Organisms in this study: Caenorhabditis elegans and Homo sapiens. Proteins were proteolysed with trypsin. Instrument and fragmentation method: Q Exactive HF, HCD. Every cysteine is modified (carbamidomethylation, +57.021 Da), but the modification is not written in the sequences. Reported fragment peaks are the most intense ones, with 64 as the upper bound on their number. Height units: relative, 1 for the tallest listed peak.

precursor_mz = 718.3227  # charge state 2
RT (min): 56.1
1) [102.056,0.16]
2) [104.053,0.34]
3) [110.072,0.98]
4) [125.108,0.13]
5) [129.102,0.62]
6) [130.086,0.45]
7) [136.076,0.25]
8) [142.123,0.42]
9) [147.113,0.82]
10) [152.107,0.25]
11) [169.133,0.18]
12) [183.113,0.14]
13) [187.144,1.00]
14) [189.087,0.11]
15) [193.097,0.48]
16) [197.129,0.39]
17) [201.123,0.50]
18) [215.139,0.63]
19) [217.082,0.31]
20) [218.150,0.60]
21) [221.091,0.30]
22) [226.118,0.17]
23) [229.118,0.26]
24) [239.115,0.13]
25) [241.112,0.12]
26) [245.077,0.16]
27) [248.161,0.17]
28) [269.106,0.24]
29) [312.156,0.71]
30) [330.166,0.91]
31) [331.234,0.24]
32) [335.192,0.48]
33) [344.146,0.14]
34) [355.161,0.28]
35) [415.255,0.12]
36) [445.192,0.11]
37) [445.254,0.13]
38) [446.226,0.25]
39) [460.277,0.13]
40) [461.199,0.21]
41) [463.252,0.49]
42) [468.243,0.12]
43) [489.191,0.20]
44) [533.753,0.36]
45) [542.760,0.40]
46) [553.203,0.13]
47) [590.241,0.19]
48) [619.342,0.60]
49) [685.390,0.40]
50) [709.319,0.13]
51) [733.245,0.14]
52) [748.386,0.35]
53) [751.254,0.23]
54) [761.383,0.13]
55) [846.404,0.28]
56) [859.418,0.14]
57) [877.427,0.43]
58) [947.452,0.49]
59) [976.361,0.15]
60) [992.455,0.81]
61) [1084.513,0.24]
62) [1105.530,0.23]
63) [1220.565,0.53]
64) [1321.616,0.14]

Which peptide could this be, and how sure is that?
GYMHTCPQ(deam)ELAK
Estimated confidence: fairly high
Other possibilities: none

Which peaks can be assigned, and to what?
y1+ at 147.113; y2+ at 218.150; y3+ at 331.234; y4+ at 460.277; y7+ at 846.404; y8+ at 947.452; y9+ at 1084.513; y9++ at 542.760; b2+ at 221.091; b4+ at 489.191; b5+ at 590.241; b8+ at 976.361; b9++ at 553.203; y1-H2O+ at 129.102; y1-NH3+ at 130.086; y2-NH3+ at 201.123; y9-H2O++ at 533.753; a2+ at 193.097; a4+ at 461.199; p-H2O++ at 709.319; immonium E at 102.056; immonium M at 104.053; immonium H at 110.072; immonium Y at 136.076

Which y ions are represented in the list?
y1, y2, y3, y4, y7, y8 and y9.

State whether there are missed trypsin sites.
There are none.